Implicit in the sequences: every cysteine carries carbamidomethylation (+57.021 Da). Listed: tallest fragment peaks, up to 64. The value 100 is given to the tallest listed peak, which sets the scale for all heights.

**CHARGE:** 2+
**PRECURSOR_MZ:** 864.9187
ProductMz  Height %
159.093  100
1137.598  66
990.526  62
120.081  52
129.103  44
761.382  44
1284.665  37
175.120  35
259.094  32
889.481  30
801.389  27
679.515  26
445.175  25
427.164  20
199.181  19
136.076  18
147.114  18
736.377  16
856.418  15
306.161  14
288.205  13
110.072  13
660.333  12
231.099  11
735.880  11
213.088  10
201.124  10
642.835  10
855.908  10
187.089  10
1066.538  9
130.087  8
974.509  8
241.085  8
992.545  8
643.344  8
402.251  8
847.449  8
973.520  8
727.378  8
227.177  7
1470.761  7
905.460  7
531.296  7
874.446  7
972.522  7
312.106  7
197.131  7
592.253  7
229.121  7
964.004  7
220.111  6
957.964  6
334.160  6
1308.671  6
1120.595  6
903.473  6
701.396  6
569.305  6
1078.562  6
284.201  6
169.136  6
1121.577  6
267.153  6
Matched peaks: [(120.081, "immonium F"), (159.093, "immonium W"), (175.120, "y1"), (231.099, "a2"), (241.085, "b2-18"), (259.094, "b2"), (306.161, "internal WF-28"), (334.160, "internal WF"), (402.251, "y3"), (427.164, "b3-18"), (445.175, "b3"), (531.296, "y4"), (569.305, "y9^2"), (592.253, "b4"), (642.835, "y10^2"), (660.333, "y5"), (727.378, "y11-17^2"), (735.880, "y11^2"), (736.377, "y11^2 iso1"), (761.382, "y6"), (855.908, "prec-18^2"), (856.418, "prec-17^2"), (889.481, "y7"), (972.522, "y8-18"), (973.520, "y8-18 iso1"), (990.526, "y8"), (1137.598, "y9"), (1284.665, "y10"), (1470.761, "y11")]
Shortlist:
#1 EEWFFTKTEELNR	0.99
PTMs: none
Molecular formula: C79H113N19O25
Monoisotopic mass: 1727.8155 Da
Intensity explained: 64%
Cleavage: one end was not made by the enzyme
Residues the ladder does not order: L11-N12

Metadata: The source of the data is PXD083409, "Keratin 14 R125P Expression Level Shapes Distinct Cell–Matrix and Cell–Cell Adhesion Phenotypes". The origin of the sample is Homo sapiens. Sample conditions: material: integrin adhesion complexes from keratinocytes; time: 72 h culture; extract: DTBP-crosslinked integrin adhesion complex isolation, in-gel trypsin digestion. Proteins were digested with trypsin. Data acquired on Q Exactive HF.